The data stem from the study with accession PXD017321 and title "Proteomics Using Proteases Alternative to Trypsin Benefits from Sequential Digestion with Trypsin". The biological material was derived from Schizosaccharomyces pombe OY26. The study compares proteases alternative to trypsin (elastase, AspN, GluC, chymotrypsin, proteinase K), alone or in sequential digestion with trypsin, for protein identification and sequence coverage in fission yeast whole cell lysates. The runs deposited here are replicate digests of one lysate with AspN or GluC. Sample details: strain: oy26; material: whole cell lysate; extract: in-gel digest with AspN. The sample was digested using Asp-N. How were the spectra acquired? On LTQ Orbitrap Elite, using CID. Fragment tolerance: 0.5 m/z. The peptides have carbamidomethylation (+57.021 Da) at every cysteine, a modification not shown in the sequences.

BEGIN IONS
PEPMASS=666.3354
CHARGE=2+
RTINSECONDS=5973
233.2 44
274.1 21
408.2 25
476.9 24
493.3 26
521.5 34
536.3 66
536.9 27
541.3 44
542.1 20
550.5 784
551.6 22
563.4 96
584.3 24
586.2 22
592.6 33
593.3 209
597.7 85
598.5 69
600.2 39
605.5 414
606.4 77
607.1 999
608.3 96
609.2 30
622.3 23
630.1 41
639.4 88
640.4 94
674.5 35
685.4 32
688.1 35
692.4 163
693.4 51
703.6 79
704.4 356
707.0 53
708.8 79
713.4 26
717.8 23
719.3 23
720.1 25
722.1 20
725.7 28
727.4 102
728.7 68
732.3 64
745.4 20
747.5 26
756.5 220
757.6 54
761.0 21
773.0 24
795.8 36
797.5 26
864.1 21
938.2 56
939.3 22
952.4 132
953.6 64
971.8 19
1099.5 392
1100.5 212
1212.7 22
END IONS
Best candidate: DRGYISPYFIT [high, 99%]
Theoretical neutral mass: 1330.6558 Da | Matched intensity: 57% | Bond coverage: 5 of 10 | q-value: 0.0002 | Species: Schizosaccharomyces pombe | Residues whose order the peaks leave open: D1-I5, P7-Y8
What each peak is:
233.2 → y2
640.4 → y5
727.4 → y6
605.5 → b5
692.4 → b6
952.4 → b8
1099.5 → b9
550.5 → b9++
1212.7 → b10
607.1 → b10++
622.3 → y5-H2O
606.4 → b5 13C
693.4 → b6 13C
1100.5 → b9 13C